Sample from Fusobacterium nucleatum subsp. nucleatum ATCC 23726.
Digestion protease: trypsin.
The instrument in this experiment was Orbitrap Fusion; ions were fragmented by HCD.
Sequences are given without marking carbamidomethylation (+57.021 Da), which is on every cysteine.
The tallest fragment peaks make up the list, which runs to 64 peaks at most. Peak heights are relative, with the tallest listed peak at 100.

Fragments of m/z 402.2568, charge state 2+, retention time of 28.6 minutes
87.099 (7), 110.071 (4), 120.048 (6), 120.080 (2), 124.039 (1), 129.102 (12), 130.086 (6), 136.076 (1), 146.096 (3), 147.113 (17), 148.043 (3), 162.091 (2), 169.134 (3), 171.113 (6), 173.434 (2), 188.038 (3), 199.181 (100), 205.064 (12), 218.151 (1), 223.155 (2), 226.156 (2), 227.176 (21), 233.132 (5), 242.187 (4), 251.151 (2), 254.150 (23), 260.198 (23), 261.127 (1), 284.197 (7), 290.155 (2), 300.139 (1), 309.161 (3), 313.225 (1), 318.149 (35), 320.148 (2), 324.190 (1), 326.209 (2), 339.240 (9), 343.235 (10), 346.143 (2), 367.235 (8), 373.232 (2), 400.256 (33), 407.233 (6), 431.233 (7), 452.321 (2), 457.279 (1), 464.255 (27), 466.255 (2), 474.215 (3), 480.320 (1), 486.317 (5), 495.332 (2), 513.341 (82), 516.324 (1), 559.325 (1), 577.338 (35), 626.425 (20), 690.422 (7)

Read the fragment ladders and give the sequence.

Converting the precursor at m/z 402.2568 (2+) to neutral mass gives 802.499 Da.

y series, read from the C-terminus, starting from water plus a proton (19.018):
y1 147.113: +128.095 = K
y2 260.198: +113.085 = L/I
y3 407.233: +147.035 = M(+15.99)
y4 464.255: +57.022 = G
y5 577.338: +113.083 = L/I
y6 690.422: +113.084 = L/I
Mass difference, last y ion to MH+: 113.08 = L/I

The assignment is LLLGM(ox)IK, and calculation gives its mass as 802.499 Da. Caveat: nothing in these steps tells L from I.

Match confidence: 99%
Annotation:
a2	199.181
y5-CH4SO	513.341
internal LGM(ox)	318.149
y5	577.338
y4-CH4SO	400.256
y4	464.255
y2	260.198
b2	227.176
y6-CH4SO	626.425
y1	147.113
internal GM(ox)	205.064
y1-H2O	129.102
y3-CH4SO	343.235
y6	690.422
internal LLG	284.197
internal LLGM(ox)	431.233
y3	407.233
y1-NH3	130.086
internal LG	171.113
internal M(ox)I-CO	233.132
y2-H2O	242.187
internal M(ox)I	261.127
b5-CH4SO	480.320